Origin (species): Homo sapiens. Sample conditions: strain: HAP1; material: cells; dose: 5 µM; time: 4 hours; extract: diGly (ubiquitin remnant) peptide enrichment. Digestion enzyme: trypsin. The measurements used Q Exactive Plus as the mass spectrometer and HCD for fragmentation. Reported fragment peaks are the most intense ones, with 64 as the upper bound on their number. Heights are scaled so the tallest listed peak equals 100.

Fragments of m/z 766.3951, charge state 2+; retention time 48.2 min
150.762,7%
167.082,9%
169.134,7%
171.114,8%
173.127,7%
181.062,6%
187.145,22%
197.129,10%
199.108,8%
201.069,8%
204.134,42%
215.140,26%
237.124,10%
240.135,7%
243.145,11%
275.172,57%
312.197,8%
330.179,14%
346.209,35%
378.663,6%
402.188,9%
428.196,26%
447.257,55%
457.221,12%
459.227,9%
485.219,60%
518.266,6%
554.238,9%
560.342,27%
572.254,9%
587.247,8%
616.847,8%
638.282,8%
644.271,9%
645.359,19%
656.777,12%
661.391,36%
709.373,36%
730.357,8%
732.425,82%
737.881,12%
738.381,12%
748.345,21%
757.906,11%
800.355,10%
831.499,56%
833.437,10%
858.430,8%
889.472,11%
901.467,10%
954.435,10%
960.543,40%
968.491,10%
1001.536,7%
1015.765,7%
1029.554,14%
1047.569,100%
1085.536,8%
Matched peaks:
171.114  internal VA
187.145  internal TL-CO
197.129  internal TL-H2O
204.134  y2
215.140  internal TL
275.172  y3
330.179  internal K[GG]S
346.209  y4
447.257  y5
457.221  a3
485.219  b3
554.238  b4-H2O
560.342  y6
572.254  b4
645.359  y12++
661.391  y7
732.425  y8
800.355  b6
831.499  y9
954.435  b8-H2O
960.543  y10
1029.554  y11-H2O
1047.569  y11
1085.536  b9
Candidate: [Gln->pyro-Glu]-QMK[GG]SEVATLTAAGK (confidence 99%)
Mods: cyclisation to pyroglutamate on the N-terminus and a diglycine remnant of ubiquitin on K3
Monoisotopic mass: 1530.7712 Da
Intensity explained: 68%
Backbone bonds with an ion: 11 of 13
Source protein: ATP synthase F(1) complex subunit gamma, mitochondrial (ATP5F1C, P36542)
Position in protein: 113-126
Order not fixed by the main ion series: Q1-M2, G13-K14